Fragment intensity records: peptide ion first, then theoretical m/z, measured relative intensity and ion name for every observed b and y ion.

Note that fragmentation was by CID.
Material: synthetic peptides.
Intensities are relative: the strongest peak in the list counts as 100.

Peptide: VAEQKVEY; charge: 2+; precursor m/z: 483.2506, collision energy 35
(171.113 29) b(2)
(182.081 55) y(1)
(300.155 10) b(3)
(311.124 11) y(2)
(328.192 1) b(6)^2
(392.714 23) b(7)^2
(398.198 28) y(6)^2
(410.192 5) y(3)
(428.214 8) b(4)
(433.716 9) y(7)^2
(538.287 16) y(4)
(556.309 8) b(5)
(655.377 40) b(6)
(666.346 33) y(5)
(784.420 100) b(7)
(795.388 88) y(6)
(866.425 21) y(7)

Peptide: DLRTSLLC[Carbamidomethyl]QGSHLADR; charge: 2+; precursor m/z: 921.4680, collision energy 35
(684.838 1) b(12)^2
(741.380 1) b(13)^2
(755.379 2) y(7)
(776.899 2) b(14)^2
(799.467 2) b(7)
(807.412 2) y(14)^2
(834.412 3) b(15)^2
(863.954 100) y(15)^2
(883.438 2) y(8)
(1043.469 2) y(9)
(1156.553 1) y(10)
(1457.717 2) y(13)
(1552.790 5) b(14)
(1667.817 13) b(15)

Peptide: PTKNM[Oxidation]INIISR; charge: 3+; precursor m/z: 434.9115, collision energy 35
(175.119 11) y(1)
(199.108 6) b(2)
(244.663 2) y(4)^2
(262.151 21) y(2)
(294.644 2) b(5)^2
(301.685 4) y(5)^2
(327.203 2) b(3)
(351.186 20) b(6)^2
(358.227 1) y(6)^2
(375.235 73) y(3)
(408.208 20) b(7)^2
(441.246 2) b(4)
(464.750 12) b(8)^2
(488.319 54) y(4)
(521.292 15) b(9)^2
(552.813 52) y(9)^2
(588.281 6) b(5)
(602.362 50) y(5)
(603.337 100) y(10)^2
(701.365 6) b(6)
(715.446 2) y(6)
(815.408 2) b(7)
(976.524 4) y(8)

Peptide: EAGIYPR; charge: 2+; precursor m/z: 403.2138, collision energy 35
(201.087 2) b(2)
(272.172 23) y(2)
(303.174 3) y(5)^2
(371.193 4) b(4)
(435.235 100) y(3)
(605.341 5) y(5)